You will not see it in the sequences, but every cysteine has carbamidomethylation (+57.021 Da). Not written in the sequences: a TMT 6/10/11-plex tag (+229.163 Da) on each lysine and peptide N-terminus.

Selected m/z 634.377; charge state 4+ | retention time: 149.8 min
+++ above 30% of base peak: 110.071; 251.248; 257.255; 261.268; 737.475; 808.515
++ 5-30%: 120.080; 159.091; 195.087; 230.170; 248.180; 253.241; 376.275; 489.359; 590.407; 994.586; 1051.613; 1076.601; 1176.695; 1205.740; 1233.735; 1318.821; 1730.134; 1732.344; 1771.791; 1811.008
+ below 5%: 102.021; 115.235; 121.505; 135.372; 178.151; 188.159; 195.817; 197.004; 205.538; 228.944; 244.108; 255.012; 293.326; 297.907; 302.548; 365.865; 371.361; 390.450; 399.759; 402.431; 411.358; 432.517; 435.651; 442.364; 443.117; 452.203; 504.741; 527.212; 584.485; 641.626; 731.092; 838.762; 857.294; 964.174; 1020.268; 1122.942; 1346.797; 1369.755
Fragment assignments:
110.071  imm H
120.080  imm F
159.091  imm W
195.087  internal HG
230.170  tag ion
244.108  internal GW
376.275  y_1
452.203  internal HGWA
489.359  y_2
590.407  y_3
737.475  y_4
808.515  y_5
994.586  y_6
1051.613  y_7
1205.740  a_9
1233.735  b_9
What it could be:
  KGTVGFGAGLHGWAFTLK 99%
Chemical formula: C112[13C]12H191N26[15N]3O27
Theoretical neutral mass: 2533.4778 Da
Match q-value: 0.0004
Protein match: Elongation factor 2 (MGAL_10B026869, A0A8B6EYD8)
Location: 211-228
Species: Mytilus galloprovincialis
Residues whose order the peaks leave open: K1-G9, L10-H11

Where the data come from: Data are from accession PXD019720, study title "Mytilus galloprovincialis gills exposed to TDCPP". Source species: Mytilus galloprovincialis. Experimental condition: run type: fraction series; material: gills; mixed conditions: control, solvent control (acetone) and TDCPP 10 µg/L at 7 and 28 days; extract: high pH reversed-phase peptide fraction; fraction: fraction 8. Proteins were subjected to digestion with trypsin. Spectra were acquired on LTQ Orbitrap Elite.